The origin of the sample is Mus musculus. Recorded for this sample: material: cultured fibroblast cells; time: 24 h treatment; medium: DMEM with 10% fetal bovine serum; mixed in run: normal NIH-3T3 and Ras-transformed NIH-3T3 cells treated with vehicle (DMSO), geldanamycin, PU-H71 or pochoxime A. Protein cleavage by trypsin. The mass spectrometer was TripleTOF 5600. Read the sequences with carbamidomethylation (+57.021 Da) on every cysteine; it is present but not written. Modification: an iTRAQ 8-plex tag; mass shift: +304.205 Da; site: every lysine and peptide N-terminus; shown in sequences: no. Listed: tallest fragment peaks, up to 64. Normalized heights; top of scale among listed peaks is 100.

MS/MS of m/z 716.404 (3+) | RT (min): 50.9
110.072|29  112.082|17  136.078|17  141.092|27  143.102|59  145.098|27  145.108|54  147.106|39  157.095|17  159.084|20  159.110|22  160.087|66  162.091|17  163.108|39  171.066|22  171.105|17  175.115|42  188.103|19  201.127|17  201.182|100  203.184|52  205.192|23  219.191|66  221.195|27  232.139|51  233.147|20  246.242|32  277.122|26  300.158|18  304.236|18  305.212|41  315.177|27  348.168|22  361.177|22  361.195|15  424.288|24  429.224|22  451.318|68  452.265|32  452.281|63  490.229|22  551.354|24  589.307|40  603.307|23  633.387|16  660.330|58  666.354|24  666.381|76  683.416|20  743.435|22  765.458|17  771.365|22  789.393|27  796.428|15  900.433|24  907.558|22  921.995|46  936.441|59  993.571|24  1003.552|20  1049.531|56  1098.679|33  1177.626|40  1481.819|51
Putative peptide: FVDKLFEAVEEGR
ID confidence: secure, 99%
Could also be: none found
Modified residues: only the fixed ones
Calculated monoisotopic mass: 2146.1884 Da
Share of listed intensity explained: 29%
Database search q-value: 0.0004
Protein match: U4/U6 small nuclear ribonucleoprotein Prp3 (Prpf3, Q922U1)
Species: Mus musculus
Neutral mass: 2146.190 Da
Annotation: {"y2": 232.139, "y3": 361.177, "y4": 490.229, "y6": 660.330, "y8": 936.441, "y9": 1049.531, "y10": 1481.819, "b1": 452.281, "b2": 551.354, "b3": 666.381, "b4": 1098.679, "y7-H2O": 771.365, "a1": 424.288, "internal-EAV": 300.158, "whole tag": 305.212}